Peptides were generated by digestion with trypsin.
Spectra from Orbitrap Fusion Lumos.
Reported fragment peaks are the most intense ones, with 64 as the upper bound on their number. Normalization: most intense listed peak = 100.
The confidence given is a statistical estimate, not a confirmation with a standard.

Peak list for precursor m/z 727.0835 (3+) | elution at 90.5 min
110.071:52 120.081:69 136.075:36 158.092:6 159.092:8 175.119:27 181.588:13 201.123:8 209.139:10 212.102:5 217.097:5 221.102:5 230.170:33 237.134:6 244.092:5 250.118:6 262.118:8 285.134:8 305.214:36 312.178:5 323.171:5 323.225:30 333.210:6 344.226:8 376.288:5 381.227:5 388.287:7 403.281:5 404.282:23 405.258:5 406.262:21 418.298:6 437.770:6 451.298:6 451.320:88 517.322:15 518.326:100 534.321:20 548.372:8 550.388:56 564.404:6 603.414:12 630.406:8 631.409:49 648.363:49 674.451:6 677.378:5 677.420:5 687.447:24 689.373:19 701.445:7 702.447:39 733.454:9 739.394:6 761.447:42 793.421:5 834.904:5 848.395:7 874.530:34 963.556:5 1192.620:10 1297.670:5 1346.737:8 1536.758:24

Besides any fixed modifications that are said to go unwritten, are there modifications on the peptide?
Modified: yes (a TMTpro tag on the N-terminus and a TMTpro tag on K13).

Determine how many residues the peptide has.
The peptide has 13 residues.

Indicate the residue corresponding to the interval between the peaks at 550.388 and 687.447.
The residue matching the gap of 137.059 is histidine (H), residue mass 137.059.

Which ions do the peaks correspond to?
y1: 451.320
y2: 550.388
y3: 687.447
y3^2: 344.226
y5: 963.556
y7: 1192.620
b1: 406.262
b2: 534.321
b3: 648.363
b4: 761.447
b5: 874.530
a4: 733.454
int. HV-CO: 209.139
int. HV: 237.134
int. NE: 244.092
int. FH: 285.134
H immonium: 110.071
F immonium: 120.081
tag ion: 305.214

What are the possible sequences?
[+304.2071]-TQNILLDNEFHVK[+304.2071] (confident, 99%)

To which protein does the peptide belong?
Receptor-interacting serine/threonine-protein kinase 2 (Ripk2, P58801), residues 149 to 161.

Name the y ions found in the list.
y1, y2, y3, y5 and y7.

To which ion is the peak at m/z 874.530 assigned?
m/z: 874.530 | Ion: b5 | Description: the first 5 residues (TQNIL), charge 1+